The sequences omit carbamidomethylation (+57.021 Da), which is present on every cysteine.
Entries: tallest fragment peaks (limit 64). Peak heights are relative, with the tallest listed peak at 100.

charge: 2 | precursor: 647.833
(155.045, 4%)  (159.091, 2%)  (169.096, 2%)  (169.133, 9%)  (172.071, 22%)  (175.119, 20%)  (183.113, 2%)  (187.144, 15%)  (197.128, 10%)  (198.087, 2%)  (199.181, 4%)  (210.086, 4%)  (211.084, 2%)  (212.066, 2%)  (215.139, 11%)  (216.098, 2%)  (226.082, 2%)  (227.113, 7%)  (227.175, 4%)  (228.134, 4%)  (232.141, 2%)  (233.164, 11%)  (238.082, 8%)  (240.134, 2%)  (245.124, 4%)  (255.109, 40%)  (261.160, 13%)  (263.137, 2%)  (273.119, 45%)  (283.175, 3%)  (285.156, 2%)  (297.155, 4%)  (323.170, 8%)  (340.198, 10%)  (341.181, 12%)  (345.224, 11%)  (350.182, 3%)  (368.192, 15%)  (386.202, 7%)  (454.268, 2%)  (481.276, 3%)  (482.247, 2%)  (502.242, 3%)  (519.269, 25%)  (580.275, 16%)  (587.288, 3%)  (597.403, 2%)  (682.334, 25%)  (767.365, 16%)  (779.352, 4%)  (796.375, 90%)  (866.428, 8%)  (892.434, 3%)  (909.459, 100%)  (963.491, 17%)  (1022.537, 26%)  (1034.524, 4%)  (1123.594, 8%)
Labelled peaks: 519.269 = y4, 682.334 = y5, 796.375 = y6, 909.459 = y7, 1022.537 = y8, 1123.594 = y9, 172.071 = b2, 273.119 = b3, 386.202 = b4, 502.242 = y4-NH3, 779.352 = y6-NH3, 892.434 = y7-NH3, 155.045 = b2-NH3, 255.109 = b3-H2O, 368.192 = b4-H2O, 481.276 = b5-H2O, 245.124 = a3, 187.144 = internal TL-CO, 197.128 = internal TL-H2O, 198.087 = internal NT-H2O, 199.181 = internal LL-CO, 215.139 = internal TL, 216.098 = internal NT, 227.175 = internal LL, 228.134 = internal LN
Suggested sequence: GNTLLNYCGIR[Methyl]
Reliability: 0.30
Precursor neutral mass: 1293.651 Da

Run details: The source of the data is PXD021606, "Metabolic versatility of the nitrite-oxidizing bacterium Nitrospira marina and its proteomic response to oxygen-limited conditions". Sample from Nitrospira marina Nb-295. Experimental condition: strain: Nb-295; material: cells. The peptides come from proteins digested with trypsin. The peptides were measured on Q Exactive.